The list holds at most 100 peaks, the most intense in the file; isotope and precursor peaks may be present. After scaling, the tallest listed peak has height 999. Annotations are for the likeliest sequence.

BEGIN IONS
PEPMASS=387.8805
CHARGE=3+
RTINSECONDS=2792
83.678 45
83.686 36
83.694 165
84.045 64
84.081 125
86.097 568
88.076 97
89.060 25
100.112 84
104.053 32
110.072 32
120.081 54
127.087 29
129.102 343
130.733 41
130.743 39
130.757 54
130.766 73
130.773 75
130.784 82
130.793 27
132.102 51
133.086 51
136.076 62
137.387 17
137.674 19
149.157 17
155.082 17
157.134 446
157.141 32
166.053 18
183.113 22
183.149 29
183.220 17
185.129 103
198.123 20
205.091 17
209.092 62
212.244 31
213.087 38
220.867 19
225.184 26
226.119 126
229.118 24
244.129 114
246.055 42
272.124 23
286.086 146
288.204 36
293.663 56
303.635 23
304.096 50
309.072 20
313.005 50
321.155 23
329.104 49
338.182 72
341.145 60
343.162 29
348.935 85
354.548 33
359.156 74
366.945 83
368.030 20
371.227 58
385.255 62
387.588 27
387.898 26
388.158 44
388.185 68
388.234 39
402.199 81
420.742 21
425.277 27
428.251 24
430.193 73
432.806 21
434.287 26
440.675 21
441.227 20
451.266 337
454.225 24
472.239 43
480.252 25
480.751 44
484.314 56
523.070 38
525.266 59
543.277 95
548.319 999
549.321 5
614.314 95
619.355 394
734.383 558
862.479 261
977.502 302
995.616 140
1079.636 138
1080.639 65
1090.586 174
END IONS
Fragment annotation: y(2) 338.18, y(3) 451.27, y(4) 548.32, y(5) 619.36, y(6) 734.38, y(7) 862.48, y(8) 977.50, y(9) 1090.59, b(2) 185.13, b(4) 428.25, b(5) 543.28, b(6) 614.31, y(2)-NH3 321.16, y(8)-H2O++ 480.25, b(5)-H2O 525.27, a(2) 157.13, internal-LD 229.12, internal-DK 244.13, internal-DKD 359.16, internal-DKDA 430.19, internal-LDKD 472.24, immonium K-NH3 84.08, immonium L/I 86.10, immonium Y 136.08, y(4) iso1 549.32
Peptide: ALDKDAPLRY, probability 99%
PTMs: none
Calculated mass: 1160.6190 Da
Precursor error: +0.6 ppm
Bonds covered: 8 of 9
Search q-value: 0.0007
Protein's organism: Homo sapiens
Neutral mass: 1160.620 Da
Residues whose order the peaks leave open: R9-Y10

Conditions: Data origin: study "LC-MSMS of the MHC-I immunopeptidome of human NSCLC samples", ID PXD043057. Sample source (organism): Homo sapiens. Recorded for this sample: material: lung tumor tissue; clinical group: non-small cell lung carcinoma; extract: MHC class I immunoprecipitation (W6/32), eluted peptides. Was there a digestion step? No, the peptides were measured without protease treatment. Note that the instrument was orbitrap.